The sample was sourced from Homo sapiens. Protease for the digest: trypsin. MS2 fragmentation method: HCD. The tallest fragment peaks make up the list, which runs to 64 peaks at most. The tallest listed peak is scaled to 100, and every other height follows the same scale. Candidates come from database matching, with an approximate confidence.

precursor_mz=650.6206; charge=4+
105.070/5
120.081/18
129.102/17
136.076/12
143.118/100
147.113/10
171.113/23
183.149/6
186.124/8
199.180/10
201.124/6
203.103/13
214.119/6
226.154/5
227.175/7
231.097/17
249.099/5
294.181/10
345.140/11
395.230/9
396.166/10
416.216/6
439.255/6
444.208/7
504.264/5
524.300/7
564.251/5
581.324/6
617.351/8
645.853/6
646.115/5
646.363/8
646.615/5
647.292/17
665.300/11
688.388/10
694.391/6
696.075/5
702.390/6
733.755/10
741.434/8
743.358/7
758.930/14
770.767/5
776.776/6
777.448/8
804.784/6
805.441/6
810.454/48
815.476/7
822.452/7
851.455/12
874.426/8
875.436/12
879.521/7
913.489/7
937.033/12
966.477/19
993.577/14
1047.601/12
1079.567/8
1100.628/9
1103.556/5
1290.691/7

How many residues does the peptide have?
Number of residues: 22.

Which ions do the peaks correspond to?
y(1) (147.11); y(2) (294.18); y(3) (395.23); y(5) (694.39); y(6) (822.45); y(8) (1047.60); y(8)^2 (524.30); y(9)^2 (581.32); y(10) (1290.69); y(10)^2 (645.85); y(11)^2 (702.39); y(12)^2 (758.93); y(13)^2 (815.48); y(14)^2 (879.52); y(15)^2 (937.03); y(16)^2 (993.58); y(18)^3 (733.76); y(19)^3 (776.78); y(20)^3 (810.45); b(2) (171.11); y(1)-H2O (129.10); a(2) (143.12); prec-H2O^4 (646.12); prec-NH3^4 (646.36); int NV-CO (186.12); int IL-CO (199.18); int TE-CO (203.10); int NV (214.12); int PK (226.15); int IL (227.18); int TE (231.10); int TEN (345.14); int TENV (444.21); Imm-F (120.08); prec-NH3^4 isotope (646.62)

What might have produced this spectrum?
GITENVLDKILIENPKQWLTFK - confident, 99%

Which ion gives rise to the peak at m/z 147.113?
Peak m/z 147.113 -> y(1): the last residue (K), charge 1+.